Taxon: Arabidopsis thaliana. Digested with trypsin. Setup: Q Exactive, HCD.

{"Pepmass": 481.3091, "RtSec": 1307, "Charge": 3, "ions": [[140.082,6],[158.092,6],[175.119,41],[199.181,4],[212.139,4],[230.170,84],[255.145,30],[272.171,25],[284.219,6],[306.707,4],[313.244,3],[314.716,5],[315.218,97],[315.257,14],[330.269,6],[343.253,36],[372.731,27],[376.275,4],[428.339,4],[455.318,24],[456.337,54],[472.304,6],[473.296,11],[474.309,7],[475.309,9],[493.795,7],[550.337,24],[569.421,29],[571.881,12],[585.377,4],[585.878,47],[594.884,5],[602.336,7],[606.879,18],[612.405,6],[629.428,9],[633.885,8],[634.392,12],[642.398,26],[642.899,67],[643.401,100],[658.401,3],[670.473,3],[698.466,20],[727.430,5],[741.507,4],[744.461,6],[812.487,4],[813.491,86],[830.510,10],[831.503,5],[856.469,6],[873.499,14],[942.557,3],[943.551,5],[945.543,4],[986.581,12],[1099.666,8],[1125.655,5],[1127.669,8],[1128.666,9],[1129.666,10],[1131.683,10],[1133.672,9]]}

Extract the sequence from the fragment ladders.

The precursor at m/z 481.3091 with charge 3+ has a neutral mass of 1440.905 Da.

Take water plus a proton (19.018) as the start and read the y series from the C-terminus:
y1 175.119: +156.101 = R
y2 272.171: +97.052 = P
y3 629.428: +357.257 = K(+229.16)
y4 744.461: +115.033 = D
y5 873.499: +129.038 = E
y6 986.581: +113.082 = L/I
y7 1099.666: +113.085 = L/I
Delta (MH+ - last y): 342.25 = L/I with the terminal +229.16

b series, N-terminal end first, starting from the mass of a proton (1.007):
b1 343.253: +342.246 = L/I with the terminal +229.16
b2 456.337: +113.084 = L/I
b3 569.421: +113.084 = L/I
b4 698.466: +129.045 = E
b5 813.491: +115.025 = D
End of the b ladder to MH+ - H2O: 610.41 = unidentified residues

Match = [+229.1629]-LLIEDK[+229.1629]PR, mass (calc.) = 1440.907 Da. Note that the steps do not separate L from I.

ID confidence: 99%
Ions assigned:
315.22 → y3++
813.49 → b5+
230.17 → whole tag
456.34 → b2+
585.88 → b6++
175.12 → y1+
343.25 → b1+
255.15 → y2-NH3+
569.42 → b3+
372.73 → y4++
272.17 → y2+
550.34 → y7++
455.32 → internal K[+229.1629]P
698.47 → b4+
873.50 → y5+
315.26 → a1+
986.58 → y6+
475.31 → precursor-H2O+++
629.43 → y3+
1099.67 → y7+
493.80 → y6++
602.34 → internal EDK[+229.1629]
856.47 → y5-NH3+
612.41 → y3-NH3+
158.09 → y1-NH3+
744.46 → y4+
727.43 → y4-NH3+
428.34 → a2+
306.71 → y3-NH3++
670.47 → a4+